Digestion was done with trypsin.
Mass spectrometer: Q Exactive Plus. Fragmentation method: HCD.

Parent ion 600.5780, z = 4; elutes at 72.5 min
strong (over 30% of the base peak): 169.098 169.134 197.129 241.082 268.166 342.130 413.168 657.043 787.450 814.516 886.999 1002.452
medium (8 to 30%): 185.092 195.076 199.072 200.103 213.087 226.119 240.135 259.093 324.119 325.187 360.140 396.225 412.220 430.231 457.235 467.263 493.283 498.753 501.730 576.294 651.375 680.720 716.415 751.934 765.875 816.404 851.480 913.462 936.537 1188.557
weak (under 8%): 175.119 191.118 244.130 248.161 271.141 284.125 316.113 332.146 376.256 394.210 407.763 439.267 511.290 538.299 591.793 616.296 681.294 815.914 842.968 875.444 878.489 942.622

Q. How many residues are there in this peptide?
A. The peptide has 24 residues.

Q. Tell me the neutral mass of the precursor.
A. Applying (m/z − 1.00728) × 4 yields 2398.283 Da.

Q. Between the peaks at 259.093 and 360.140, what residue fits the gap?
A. Difference 101.047, in line with threonine (T) (residue mass 101.048).

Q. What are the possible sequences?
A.
- [Acetyl]-SETAPVAQAASTATEKPAAAKKTK - 0.99

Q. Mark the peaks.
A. 248.161 -> y2 | 376.256 -> y3 | 814.516 -> y8 | 407.763 -> y8^2 | 716.415 -> y14^2 | 751.934 -> y15^2 | 787.450 -> y16^2 | 851.480 -> y17^2 | 886.999 -> y18^2 | 936.537 -> y19^2 | 657.043 -> y20^3 | 680.720 -> y21^3 | 259.093 -> b2 | 360.140 -> b3 | 842.968 -> y17-NH3^2 | 878.489 -> y18-NH3^2 | 241.082 -> b2-H2O | 342.130 -> b3-H2O | 413.168 -> b4-H2O | 332.146 -> a3 | 169.134 -> internal PV-CO | 197.129 -> internal PV | 200.103 -> internal AQ | 240.135 -> internal PAA | 271.141 -> internal AQA | 396.225 -> internal PVAQ | 430.231 -> internal ATEK | 439.267 -> internal PAAAK | 467.263 -> internal PVAQA | 538.299 -> internal PVAQAA
Another precursor seems to contribute: APVGSVVSVPSHSSASSDK/3 at m/z 599.97, with 169.098 -> b2 | 268.166 -> b3 | 325.187 -> b4 | 412.220 -> b5 | 511.290 -> b6 | 1002.452 -> y10 | 1188.557 -> y12